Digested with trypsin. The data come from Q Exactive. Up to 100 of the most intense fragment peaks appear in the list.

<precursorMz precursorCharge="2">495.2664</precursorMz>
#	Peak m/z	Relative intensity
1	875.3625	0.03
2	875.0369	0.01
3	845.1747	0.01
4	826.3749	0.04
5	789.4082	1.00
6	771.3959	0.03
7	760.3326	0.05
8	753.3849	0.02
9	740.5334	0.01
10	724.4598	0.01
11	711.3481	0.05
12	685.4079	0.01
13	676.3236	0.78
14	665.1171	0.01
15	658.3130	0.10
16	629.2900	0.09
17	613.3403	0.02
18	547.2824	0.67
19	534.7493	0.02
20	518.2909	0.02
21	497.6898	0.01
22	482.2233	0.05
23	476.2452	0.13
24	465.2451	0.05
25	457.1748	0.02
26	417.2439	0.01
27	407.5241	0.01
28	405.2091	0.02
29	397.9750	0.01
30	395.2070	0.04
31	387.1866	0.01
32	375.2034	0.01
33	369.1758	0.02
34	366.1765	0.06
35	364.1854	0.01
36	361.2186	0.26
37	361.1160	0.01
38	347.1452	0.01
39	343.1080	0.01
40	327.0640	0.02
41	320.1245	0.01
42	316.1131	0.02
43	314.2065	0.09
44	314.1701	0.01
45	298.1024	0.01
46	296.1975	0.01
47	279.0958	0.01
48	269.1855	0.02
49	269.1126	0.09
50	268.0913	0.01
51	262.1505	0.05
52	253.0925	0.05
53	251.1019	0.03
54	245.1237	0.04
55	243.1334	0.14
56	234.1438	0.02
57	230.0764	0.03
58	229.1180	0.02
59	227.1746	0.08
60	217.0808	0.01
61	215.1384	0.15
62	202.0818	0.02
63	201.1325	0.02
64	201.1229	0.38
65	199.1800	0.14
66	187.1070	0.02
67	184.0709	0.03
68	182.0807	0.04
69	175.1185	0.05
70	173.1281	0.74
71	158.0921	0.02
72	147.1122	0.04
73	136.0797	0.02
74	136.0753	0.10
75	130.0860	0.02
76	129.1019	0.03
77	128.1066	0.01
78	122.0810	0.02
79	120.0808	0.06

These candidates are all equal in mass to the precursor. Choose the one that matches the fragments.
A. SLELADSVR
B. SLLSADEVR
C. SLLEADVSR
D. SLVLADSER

C, that is, SLLEADVSR.

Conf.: secure
Ion assignments: y(1)-17 = 158.09, a(2) = 173.13, y(1) = 175.12, int VS = 187.11, int LL-28 = 199.18, b(2) = 201.12, int LE-28 = 215.14, int LL = 227.17, int LE = 243.13, y(2)-17 = 245.12, y(2) = 262.15, b(3)-18 = 296.20, int EAD-18 = 298.10, int LEA = 314.17, b(3) = 314.21, int EAD = 316.11, y(3) = 361.22, y(7)^2+ = 395.21, y(4) = 476.25, y(5) = 547.28, y(6)-18 = 658.31, y(6) = 676.32, y(7)-18 = 771.40, y(7) = 789.41